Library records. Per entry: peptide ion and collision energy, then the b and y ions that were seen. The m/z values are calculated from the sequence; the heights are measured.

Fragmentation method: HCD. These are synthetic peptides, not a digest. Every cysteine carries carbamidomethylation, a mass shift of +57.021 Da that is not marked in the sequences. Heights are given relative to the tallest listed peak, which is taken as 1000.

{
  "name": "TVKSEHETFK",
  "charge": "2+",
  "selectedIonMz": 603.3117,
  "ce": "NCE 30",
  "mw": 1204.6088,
  "mz": [147.11, 201.12, 294.18, 395.23, 503.25, 524.27, 552.79, 661.33, 682.35, 790.37, 877.41, 1005.50, 1059.51],
  "i": [228, 267, 141, 109, 1000, 31, 135, 107, 32, 117, 669, 685, 53],
  "label": ["y1", "b2", "y2", "y3", "y8^2", "y4", "y9^2", "y5", "b6", "y6", "y7", "y8", "b9"]
}

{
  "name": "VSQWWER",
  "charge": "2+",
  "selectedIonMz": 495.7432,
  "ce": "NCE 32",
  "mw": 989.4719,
  "mz": [175.12, 187.11, 304.16, 315.17, 338.66, 402.69, 446.21, 490.24, 501.25, 676.32, 687.32, 804.38, 891.41],
  "i": [302, 176, 208, 23, 13, 15, 9, 602, 22, 1000, 5, 473, 832],
  "label": ["y1", "b2", "y2", "b3", "y4^2", "y5^2", "y6^2", "y3", "b4", "y4", "b5", "y5", "y6"]
}

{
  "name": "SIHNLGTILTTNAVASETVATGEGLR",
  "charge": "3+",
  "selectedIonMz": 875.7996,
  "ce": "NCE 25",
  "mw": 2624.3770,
  "mz": [175.12, 201.12, 288.20, 345.22, 452.23, 474.27, 475.28, 525.80, 531.29, 565.31, 632.34, 633.35, 668.86, 703.37, 718.40, 723.38, 753.92, 788.40, 802.44, 836.46, 903.49, 912.48, 949.55, 1032.53, 1050.59, 1119.56, 1190.60, 1289.67],
  "i": [141, 80, 55, 199, 74, 68, 65, 79, 481, 106, 557, 292, 1000, 907, 149, 102, 183, 168, 466, 194, 698, 149, 242, 306, 95, 616, 792, 253],
  "label": ["y1", "b2", "y2", "y3", "b4", "y4", "b9^2", "b10^2", "y5", "b5", "y6", "b12^2", "b13^2", "y7", "b14^2", "b7", "b15^2", "y16^2", "y8", "b8", "y9", "b18^2", "b9", "y10", "b10", "y11", "y12", "y13"]
}

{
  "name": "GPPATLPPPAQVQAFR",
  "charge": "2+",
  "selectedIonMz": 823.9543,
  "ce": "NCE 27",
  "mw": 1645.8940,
  "mz": [155.08, 175.12, 252.13, 322.19, 323.17, 393.22, 424.22, 458.75, 507.28, 521.28, 537.30, 555.81, 612.35, 620.35, 634.36, 731.41, 746.92, 748.41, 795.44, 819.45, 916.50, 1013.55, 1110.61, 1223.69, 1324.74, 1325.72, 1395.77, 1492.83],
  "i": [45, 5, 32, 2, 64, 4, 71, 9, 37, 7, 342, 226, 9, 3, 17, 4, 5, 3, 10, 2, 20, 82, 1000, 61, 41, 22, 14, 43],
  "label": ["b2", "y1", "b3", "y2", "b4", "y3", "b5", "y8^2", "y9^2", "y4", "b6", "y10^2", "y11^2", "y5", "b7", "b8", "y14^2", "y6", "y15^2", "y7", "y8", "y9", "y10", "y11", "y12", "b14", "y13", "y14"]
}

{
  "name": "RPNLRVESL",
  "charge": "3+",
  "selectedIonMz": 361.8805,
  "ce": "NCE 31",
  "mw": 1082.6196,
  "mz": [132.10, 219.13, 254.16, 319.20, 368.20, 433.25, 476.77, 481.29],
  "i": [346, 66, 128, 448, 90, 1000, 174, 111],
  "label": ["y1", "y2", "b2", "b5^2", "b3", "b7^2", "b8^2", "b4"]
}

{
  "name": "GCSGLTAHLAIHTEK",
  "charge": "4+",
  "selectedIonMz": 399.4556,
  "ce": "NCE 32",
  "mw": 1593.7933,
  "mz": [147.11, 218.06, 257.63, 276.16, 305.09, 314.18, 316.85, 340.53, 349.70, 374.21, 377.20, 406.24, 411.90, 430.91, 459.92, 474.77, 510.29, 514.26, 560.81, 617.35, 627.35, 645.86, 698.38, 811.47, 948.53, 1019.56, 1120.61, 1319.65],
  "i": [347, 416, 117, 169, 36, 46, 177, 37, 62, 159, 555, 127, 70, 41, 12, 1000, 337, 506, 641, 166, 271, 254, 720, 668, 163, 74, 26, 12],
  "label": ["y1", "b2", "y4^2", "y2", "b3", "y5^2", "y8^3", "y9^3", "y6^2", "y10^3", "y3", "y7^2", "y11^3", "y12^3", "y13^3", "y8^2", "y9^2", "y4", "y10^2", "y11^2", "y5", "y12^2", "y6", "y7", "y8", "y9", "y10", "b13"]
}

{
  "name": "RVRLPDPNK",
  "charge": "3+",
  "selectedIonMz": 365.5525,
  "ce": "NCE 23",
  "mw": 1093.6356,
  "mz": [131.08, 147.11, 206.64, 261.16, 263.18, 285.65, 311.71, 342.19, 358.21, 369.22, 412.28, 417.75, 473.24, 474.77, 570.29, 683.37, 737.44],
  "i": [2, 37, 9, 19, 8, 5, 3, 3, 228, 1000, 2, 36, 3, 186, 11, 2, 2],
  "label": ["y2^2", "y1", "b3^2", "y2", "b4^2", "y5^2", "b5^2", "y6^2", "y3", "b6^2", "b3", "b7^2", "y4", "b8^2", "y5", "y6", "b6"]
}